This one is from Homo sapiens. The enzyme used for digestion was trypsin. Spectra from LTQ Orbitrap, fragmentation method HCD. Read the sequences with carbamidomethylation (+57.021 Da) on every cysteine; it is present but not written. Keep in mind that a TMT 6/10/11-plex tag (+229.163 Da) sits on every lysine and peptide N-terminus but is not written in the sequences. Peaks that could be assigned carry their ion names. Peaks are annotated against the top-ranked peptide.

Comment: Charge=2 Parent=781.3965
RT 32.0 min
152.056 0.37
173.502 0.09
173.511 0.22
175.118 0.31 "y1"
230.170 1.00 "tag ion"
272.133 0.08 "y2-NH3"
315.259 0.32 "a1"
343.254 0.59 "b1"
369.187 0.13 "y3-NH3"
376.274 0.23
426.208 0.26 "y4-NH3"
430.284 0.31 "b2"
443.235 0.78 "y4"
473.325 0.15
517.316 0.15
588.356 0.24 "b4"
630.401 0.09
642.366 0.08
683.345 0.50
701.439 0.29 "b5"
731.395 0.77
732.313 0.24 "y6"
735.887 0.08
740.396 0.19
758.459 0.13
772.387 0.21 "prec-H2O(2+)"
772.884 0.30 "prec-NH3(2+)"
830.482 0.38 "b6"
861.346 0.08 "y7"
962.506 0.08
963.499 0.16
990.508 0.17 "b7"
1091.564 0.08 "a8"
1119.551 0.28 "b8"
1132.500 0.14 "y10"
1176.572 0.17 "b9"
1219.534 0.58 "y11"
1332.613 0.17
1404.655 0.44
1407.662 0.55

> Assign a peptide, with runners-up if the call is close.
LSGTIECEGPNR
Assignment confidence: 99%

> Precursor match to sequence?
Since the calculated m/z is 781.3957, the error works out to +1.0 ppm.

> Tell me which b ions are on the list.
b1, b2, b4, b5, b6, b7, b8 and b9.

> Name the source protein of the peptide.
Phospholipid-transporting ATPase IB (ATP8A2, Q9NTI2), residues 234 to 245.

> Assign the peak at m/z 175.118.
At m/z 175.118: y1, corresponding to the last residue (R), charge 1+.